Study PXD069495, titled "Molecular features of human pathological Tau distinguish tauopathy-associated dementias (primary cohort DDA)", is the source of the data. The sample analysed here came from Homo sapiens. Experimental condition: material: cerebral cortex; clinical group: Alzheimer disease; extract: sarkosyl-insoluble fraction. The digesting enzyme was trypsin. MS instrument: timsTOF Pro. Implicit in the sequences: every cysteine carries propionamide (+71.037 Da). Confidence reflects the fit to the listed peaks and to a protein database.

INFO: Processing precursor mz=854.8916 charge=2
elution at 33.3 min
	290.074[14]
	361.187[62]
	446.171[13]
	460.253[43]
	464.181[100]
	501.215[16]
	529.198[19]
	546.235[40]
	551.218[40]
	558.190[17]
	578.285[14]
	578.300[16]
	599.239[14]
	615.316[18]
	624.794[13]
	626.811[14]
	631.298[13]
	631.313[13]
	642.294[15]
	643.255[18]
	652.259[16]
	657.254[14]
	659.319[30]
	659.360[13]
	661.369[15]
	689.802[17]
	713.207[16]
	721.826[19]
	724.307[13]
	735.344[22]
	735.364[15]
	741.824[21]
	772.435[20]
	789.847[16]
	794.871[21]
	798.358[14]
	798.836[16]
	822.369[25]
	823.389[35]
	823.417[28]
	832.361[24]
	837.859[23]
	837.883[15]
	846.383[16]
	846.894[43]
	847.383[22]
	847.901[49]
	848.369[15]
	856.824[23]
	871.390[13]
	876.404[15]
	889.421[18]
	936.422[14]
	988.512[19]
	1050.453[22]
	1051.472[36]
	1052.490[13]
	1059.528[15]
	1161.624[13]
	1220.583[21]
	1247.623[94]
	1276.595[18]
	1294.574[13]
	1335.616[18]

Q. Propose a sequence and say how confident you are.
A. {"INM(+15.99)NGINNSSGMVDAR": 0.99}

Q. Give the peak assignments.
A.
y3	361.187
y4	460.253
b5-17	529.198
b5	546.235
y6-17	631.298
b6-17	642.294
b6	659.319
y7	735.344
y15-17^2	789.847
y15^2	798.358
y8	822.369
parent-17^2	846.383
y9	936.422
y10	1050.453
y12	1220.583

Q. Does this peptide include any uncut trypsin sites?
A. No.

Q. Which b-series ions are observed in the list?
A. b5 and b6.

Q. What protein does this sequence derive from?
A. Ubiquitin-conjugating enzyme E2 variant 2 (UBE2V2, Q15819), residues 86 to 101.

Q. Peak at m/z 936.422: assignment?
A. mz=936.422; ion=y9; description=the last 9 residues (NSSGMVDAR), charge 1+